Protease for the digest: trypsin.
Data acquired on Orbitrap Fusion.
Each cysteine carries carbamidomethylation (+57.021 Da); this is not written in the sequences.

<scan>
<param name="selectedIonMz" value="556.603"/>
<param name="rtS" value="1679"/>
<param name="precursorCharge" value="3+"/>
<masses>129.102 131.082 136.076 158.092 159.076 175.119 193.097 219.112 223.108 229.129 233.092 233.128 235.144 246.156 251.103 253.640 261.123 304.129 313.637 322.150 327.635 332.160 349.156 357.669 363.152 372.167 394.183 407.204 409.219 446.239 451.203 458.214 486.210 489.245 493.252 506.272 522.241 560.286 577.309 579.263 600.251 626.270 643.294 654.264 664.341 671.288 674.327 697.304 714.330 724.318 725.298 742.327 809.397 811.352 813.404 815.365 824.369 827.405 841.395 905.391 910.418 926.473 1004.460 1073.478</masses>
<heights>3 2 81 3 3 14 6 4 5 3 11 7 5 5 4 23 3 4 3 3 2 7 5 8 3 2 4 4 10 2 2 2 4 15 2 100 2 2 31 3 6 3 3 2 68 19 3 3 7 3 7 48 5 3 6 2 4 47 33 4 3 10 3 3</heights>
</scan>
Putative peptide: GYQHNAAVYSAPYAR
Match probability: 0.99
PTMs: none; Formula: C75H106N22O22; Calculated mass: 1666.7852 Da; Backbone bonds with an ion: 11 of 14; Neutral mass: 1666.787 Da; Stretches of unproven order: G1-H4
Fragment annotation: 506.27 (y4), 136.08 (imm. Y), 664.34 (y6), 742.33 (b7), 827.41 (y7), 841.40 (b8), 577.31 (y5), 253.64 (y4 2+), 671.29 (b6), 489.25 (y4-NH3), 175.12 (y1), 233.09 (int. YS-H2O), 409.22 (y3), 926.47 (y8), 332.16 (int. APY), 233.13 (int. PY-CO), 725.30 (b7-NH3), 714.33 (a7), 813.40 (a8), 193.10 (a2), 600.25 (b5), 223.11 (int. YS-CO), 809.40 (y7-H2O), 246.16 (y2), 251.10 (int. YS), 486.21 (b4), 824.37 (b8-NH3), 394.18 (int. HNAA), 261.12 (int. PY), 1004.46 (b9), 229.13 (y2-NH3), 643.29 (a6), 1073.48 (b10-H2O), 724.32 (b7-H2O), 363.15 (b7-NH3 2+), 159.08 (int. SA), 158.09 (y1-NH3), 131.08 (int. SA-CO), 458.21 (a4), 451.20 (int. QHNA), 654.26 (b6-NH3), 560.29 (y5-NH3), 327.64 (b6-NH3 2+)